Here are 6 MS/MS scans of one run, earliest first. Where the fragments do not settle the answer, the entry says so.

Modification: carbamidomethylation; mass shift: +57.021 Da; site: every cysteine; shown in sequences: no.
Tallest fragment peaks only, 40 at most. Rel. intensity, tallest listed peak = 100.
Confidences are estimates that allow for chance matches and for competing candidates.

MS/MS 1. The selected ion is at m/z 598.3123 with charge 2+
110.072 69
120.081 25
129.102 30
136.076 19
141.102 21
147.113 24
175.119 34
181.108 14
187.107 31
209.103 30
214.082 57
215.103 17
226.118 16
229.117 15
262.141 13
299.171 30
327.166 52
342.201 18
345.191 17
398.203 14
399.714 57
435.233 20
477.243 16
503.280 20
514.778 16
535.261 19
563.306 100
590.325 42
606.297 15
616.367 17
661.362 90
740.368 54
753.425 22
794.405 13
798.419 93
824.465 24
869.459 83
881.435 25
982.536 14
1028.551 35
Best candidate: (fo)-NALAHALQSSR (very likely, 90%)
Intensity explained: 57%; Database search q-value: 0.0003; Precursor neutral mass: 1194.610 Da
Fragment ions: 110.072 [imm. H], 175.119 [y1], 181.108 [internal AH-CO], 209.103 [internal AH], 214.082 [b2], 299.171 [a3], 327.166 [b3], 398.203 [b4], 399.714 [y7²⁺], 435.233 [y8²⁺], 477.243 [y4], 535.261 [b5], 590.325 [y5], 606.297 [b6], 661.362 [y6], 798.419 [y7], 869.459 [y8], 982.536 [y9]

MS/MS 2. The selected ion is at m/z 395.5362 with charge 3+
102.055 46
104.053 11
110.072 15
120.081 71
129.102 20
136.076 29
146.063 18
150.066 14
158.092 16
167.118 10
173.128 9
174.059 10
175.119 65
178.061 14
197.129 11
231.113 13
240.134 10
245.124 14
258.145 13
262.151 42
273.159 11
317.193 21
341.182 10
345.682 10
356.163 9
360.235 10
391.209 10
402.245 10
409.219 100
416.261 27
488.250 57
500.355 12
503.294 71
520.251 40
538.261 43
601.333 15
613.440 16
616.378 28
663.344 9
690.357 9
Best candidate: KEFT(fo)LEFSR (likely, 70%)
Precursor neutral mass: 1183.587 Da
Fragment ions: 102.055 [imm. E], 120.081 [imm. F], 158.092 [y1-NH3], 175.119 [y1], 240.134 [b2-H2O], 245.124 [y2-NH3], 258.145 [b2], 262.151 [y2], 391.209 [y3-H2O], 409.219 [y3], 520.251 [y4-H2O], 538.261 [y4]

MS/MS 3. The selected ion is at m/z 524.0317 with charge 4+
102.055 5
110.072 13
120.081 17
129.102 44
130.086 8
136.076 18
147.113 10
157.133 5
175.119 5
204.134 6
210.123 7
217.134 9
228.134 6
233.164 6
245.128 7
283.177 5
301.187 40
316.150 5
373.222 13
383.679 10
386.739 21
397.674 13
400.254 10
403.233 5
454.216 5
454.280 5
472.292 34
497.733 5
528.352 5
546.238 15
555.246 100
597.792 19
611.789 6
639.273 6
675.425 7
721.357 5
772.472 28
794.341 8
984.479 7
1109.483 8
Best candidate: (fo)-KAQDEGHLSDIVPFKVPGK (very likely, 85%)
Intensity explained: 85%; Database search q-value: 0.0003; Organism: Mus musculus; Precursor neutral mass: 2092.098 Da
Fragment ions: 102.055 [imm. E], 110.072 [imm. H], 120.081 [imm. F], 129.102 [a1], 130.086 [y1-NH3], 147.113 [y1], 204.134 [y2], 210.123 [b2-H2O], 217.134 [internal PF-CO], 228.134 [b2], 245.128 [internal PF], 283.177 [y3-H2O], 301.187 [y3], 316.150 [internal LSD], 373.222 [internal PFK], 386.739 [y7²⁺], 397.674 [b7²⁺], 400.254 [y4], 454.216 [b8²⁺], 472.292 [internal VPFK], 497.733 [b9²⁺], 528.352 [y5], 546.238 [b10-H2O²⁺], 555.246 [b10²⁺], 611.789 [b11²⁺], 639.273 [b6-H2O], 675.425 [y6], 772.472 [y7], 794.341 [b7], 1109.483 [b10]

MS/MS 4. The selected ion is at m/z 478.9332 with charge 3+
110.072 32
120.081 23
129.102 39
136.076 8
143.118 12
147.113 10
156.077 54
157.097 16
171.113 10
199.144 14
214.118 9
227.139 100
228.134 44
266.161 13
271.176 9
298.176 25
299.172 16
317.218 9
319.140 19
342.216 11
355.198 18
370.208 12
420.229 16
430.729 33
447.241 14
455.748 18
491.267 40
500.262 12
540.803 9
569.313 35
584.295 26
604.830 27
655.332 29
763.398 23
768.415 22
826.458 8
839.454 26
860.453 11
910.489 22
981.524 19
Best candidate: (fo)-VVAGVAAALAHKYH (very likely, 85%)
Intensity explained: 82%; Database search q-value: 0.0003; Precursor neutral mass: 1433.778 Da
Fragment ions: 110.072 [imm. H], 129.102 [internal GV-CO], 136.076 [imm. Y], 143.118 [internal VA-CO], 156.077 [y1], 157.097 [internal GV], 171.113 [internal VA], 199.144 [a2], 214.118 [internal AAA], 227.139 [b2], 228.134 [internal VAG], 266.161 [internal HK], 298.176 [b3], 299.172 [internal AGVA], 319.140 [y2], 355.198 [b4], 420.229 [y7²⁺], 455.748 [y8²⁺], 491.267 [y9²⁺], 500.262 [internal AHKY], 540.803 [y10²⁺], 569.313 [y11²⁺], 584.295 [y4], 604.830 [y12²⁺], 655.332 [y5], 768.415 [y6], 839.454 [y7], 910.489 [y8], 981.524 [y9]

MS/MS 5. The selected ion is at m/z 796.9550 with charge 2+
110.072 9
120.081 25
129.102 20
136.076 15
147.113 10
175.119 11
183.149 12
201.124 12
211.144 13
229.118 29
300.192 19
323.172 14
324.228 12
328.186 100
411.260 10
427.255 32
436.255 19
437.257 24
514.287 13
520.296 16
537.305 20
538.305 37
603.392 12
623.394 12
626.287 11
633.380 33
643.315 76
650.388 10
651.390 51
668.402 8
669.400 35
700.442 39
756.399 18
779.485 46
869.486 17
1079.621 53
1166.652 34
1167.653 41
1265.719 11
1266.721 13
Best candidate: (fo)-SIVVSPILIPENQR (likely, 65%) / S(fo)IVVSPILIPENQR (long shot, 20%)
Precursor neutral mass: 1591.895 Da
Fragment ions for the leading candidate: 175.119 [y1], 183.149 [internal PI-CO], 201.124 [a2], 211.144 [internal PI], 229.118 [b2], 300.192 [a3], 324.228 [internal PIL], 328.186 [b3], 411.260 [internal SPIL], 427.255 [b4], 514.287 [b5], 626.287 [y5-NH3], 643.315 [y5], 756.399 [y6], 869.486 [y7], 1079.621 [y9], 1166.652 [y10], 1167.653 [y10+i], 1265.719 [y11], 1266.721 [y11+i]

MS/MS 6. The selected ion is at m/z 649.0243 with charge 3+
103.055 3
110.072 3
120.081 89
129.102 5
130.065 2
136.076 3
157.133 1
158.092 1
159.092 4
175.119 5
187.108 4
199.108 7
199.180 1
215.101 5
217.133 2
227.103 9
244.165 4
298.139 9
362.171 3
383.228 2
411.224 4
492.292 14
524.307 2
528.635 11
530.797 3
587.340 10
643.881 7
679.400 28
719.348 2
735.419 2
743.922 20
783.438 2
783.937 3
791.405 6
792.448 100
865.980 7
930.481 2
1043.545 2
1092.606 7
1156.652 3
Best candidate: (fo)-SVFPEAIIIRPSDIFGR (toss-up, 45%) / S(fo)VFPEAIIIRPSDIFGR (toss-up, 40%)
Organism: Mus musculus; Precursor neutral mass: 1944.051 Da
Fragment ions for the leading candidate: 120.081 [imm. F], 158.092 [y1-NH3], 175.119 [y1], 187.108 [a2], 199.108 [internal PE-CO], 215.101 [b2], 227.103 [internal PE], 298.139 [internal PEA], 362.171 [b3], 411.224 [internal PEAI], 492.292 [y4], 524.307 [internal PEAII], 528.635 [y14³⁺], 530.797 [y9²⁺], 587.340 [y10²⁺], 643.881 [y11²⁺], 679.400 [y12²⁺], 743.922 [y13²⁺], 783.438 [y14-H2O²⁺], 783.937 [y14-H2O²⁺+i], 791.405 [y7], 792.448 [y14²⁺], 865.980 [y15²⁺], 930.481 [y8-NH3], 1156.652 [y10-NH3]

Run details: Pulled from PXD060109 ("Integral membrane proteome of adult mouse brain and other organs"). The material is from Mus musculus. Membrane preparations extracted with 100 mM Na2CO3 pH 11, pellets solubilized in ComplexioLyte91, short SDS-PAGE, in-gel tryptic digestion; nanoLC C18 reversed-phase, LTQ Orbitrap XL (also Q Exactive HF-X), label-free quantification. Sample details: genotype: wild type; material: heart; extract: integral membrane fraction (carbonate-extracted); time: adult. The proteins had been digested by trypsin.